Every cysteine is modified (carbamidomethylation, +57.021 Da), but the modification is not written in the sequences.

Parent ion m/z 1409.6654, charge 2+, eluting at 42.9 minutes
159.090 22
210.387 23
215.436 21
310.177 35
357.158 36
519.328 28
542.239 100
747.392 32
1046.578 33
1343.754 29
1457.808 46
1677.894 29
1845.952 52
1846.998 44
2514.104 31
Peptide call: SCFEYTANPAGYNPSISIVGTLEAEK
How sure: low
Alternative assignments: none
Peak assignments:
| m/z | ion |
|---|---|
| 747.392 | y7 |
| 1046.578 | y10 |
| 1343.754 | y13 |
| 1457.808 | y14 |
| 1677.894 | y16 |
| 1845.952 | y18 |

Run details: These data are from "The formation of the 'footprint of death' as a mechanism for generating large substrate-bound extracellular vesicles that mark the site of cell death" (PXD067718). Species: Homo sapiens. Sample conditions: strain: A431; treatment: BH3-mimetic cocktail (ABT-737 plus S63845); dose: 2.5 µM ABT-737, 0.5 µM S63845. Proteolysis was carried out with trypsin. Instrument: Orbitrap Eclipse (fragmentation by HCD).